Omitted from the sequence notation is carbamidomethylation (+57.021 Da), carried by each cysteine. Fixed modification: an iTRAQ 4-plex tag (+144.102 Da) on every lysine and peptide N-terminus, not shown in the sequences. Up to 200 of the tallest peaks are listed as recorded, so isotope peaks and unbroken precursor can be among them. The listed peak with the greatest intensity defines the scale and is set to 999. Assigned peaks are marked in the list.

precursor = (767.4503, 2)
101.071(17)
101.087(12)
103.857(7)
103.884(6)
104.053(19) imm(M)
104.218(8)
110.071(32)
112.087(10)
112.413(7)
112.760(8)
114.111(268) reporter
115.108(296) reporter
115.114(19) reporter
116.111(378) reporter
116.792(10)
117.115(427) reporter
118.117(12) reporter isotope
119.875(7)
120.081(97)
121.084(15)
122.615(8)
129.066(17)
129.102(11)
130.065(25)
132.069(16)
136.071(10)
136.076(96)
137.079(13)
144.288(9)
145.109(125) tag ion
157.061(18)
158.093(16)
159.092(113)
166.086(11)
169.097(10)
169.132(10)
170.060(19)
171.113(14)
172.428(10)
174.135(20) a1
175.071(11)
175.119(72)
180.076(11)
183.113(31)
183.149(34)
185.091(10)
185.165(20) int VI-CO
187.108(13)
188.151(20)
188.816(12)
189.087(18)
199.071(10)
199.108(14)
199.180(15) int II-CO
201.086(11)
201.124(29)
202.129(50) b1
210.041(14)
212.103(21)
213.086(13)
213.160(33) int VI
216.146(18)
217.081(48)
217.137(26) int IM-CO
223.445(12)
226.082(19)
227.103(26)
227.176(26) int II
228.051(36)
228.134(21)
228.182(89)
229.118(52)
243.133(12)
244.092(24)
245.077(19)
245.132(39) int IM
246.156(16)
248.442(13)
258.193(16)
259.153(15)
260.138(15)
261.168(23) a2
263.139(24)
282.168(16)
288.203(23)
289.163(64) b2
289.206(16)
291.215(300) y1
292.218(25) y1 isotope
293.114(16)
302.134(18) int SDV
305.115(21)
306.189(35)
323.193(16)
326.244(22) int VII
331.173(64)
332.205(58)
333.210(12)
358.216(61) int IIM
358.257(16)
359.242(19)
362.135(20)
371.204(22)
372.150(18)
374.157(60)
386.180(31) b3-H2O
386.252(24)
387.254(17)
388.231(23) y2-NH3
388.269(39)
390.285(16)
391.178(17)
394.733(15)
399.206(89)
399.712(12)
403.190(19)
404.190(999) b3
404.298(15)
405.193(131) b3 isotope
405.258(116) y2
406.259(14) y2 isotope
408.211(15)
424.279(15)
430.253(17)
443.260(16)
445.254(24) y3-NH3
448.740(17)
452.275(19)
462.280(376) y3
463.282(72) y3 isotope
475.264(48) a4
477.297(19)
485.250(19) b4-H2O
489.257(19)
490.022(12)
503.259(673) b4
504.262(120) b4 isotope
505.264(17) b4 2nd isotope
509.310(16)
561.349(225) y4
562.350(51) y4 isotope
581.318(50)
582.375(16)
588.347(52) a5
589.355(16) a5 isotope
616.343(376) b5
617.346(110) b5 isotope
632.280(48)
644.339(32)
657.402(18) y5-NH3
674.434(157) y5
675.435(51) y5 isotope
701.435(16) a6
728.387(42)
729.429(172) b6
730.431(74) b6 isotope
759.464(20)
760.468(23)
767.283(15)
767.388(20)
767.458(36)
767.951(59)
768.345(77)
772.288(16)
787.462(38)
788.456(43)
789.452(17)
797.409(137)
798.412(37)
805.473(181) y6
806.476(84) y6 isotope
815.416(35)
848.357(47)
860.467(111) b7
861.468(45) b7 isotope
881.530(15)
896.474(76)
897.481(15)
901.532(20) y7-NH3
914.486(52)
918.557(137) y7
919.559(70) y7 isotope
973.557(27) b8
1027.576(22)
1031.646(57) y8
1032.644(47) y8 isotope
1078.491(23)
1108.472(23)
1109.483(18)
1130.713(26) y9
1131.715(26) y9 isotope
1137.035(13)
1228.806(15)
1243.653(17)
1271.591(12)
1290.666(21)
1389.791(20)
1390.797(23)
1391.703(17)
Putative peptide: GSDVIIMLVGNK
Est. probability: 99%
Elemental formula: C62[13C]6H120N16[15N]2O19S
Theoretical neutral mass: 1532.8840 Da
Mass error: +1.3 ppm
Backbone bonds with an ion: 11 of 11
Precursor neutral mass: 1532.886 Da
Order taken from the database: none

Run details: The sample under study is from Mus musculus. Recorded for this sample: material: sperm; itraq mix: Cmtm4 knockout and wild type. Proteins were digested with trypsin. Analysis was carried out on Q Exactive.